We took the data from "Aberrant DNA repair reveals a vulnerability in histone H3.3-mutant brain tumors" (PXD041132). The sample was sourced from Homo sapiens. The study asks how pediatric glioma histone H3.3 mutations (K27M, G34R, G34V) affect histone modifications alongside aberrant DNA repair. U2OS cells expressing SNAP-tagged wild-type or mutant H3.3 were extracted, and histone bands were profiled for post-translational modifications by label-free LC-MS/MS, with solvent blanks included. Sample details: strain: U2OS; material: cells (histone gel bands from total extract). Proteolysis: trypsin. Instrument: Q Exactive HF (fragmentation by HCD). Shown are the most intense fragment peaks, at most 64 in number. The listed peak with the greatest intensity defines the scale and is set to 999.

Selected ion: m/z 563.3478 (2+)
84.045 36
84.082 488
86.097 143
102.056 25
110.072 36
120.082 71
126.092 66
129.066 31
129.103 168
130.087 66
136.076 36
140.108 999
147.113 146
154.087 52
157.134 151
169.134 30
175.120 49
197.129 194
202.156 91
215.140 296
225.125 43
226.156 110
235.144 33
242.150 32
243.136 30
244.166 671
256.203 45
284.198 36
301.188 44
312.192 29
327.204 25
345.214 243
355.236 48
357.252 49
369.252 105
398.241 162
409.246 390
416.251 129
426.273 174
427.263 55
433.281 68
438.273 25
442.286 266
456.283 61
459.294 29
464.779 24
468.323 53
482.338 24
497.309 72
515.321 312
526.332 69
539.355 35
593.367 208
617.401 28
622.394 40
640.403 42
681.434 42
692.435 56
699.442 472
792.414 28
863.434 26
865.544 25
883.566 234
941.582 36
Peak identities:
* 147.113 = y_1 +K
* 244.166 = y_2 +P
* 345.214 = y_3 +T
* 416.251 = y_4 +A
* 515.321 = y_5 +V
* 699.442 = y_6 +K[Propionyl]
* 883.566 = y_7 +K[Propionyl]
* 442.286 = y_7 2+
* 243.136 = b_2 +EI
* 129.103 = y_1-H2O
* 130.087 = y_1-NH3
* 226.156 = y_2-H2O
* 327.204 = y_3-H2O
* 398.241 = y_4-H2O
* 497.309 = y_5-H2O
* 681.434 = y_6-H2O
* 433.281 = y_7-H2O 2+
* 225.125 = b_2-H2O
* 409.246 = b_3-H2O
* 593.367 = b_4-H2O
* 692.435 = b_5-H2O
* 102.056 = a_1
* 215.140 = a_2
* 256.203 = int K[Propionyl]V-CO
* 284.198 = int K[Propionyl]V
* 355.236 = int K[Propionyl]VA
* 369.252 = int K[Propionyl]K[Propionyl]
* 456.283 = int K[Propionyl]VAT
* 468.323 = int K[Propionyl]K[Propionyl]V
* 482.338 = int IK[Propionyl]K[Propionyl]
* 539.355 = int K[Propionyl]K[Propionyl]VA
* 84.045 = E-H2O immonium
* 84.082 = K-NH3 immonium
* 86.097 = L/I immonium
Candidate: EIK[Propionyl]K[Propionyl]VATPK
Chance of being right: 0.90
Mods: propionylation on K3 and propionylation on K4
Elemental formula: C52H92N12O15
Cleavages seen: 7 of 8
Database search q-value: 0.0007
From protein: Histone H1.0 (H1-0, P07305)
Position in protein: 113-121
Precursor neutral mass: 1124.681 Da
Residues the ladder does not order: E1-I2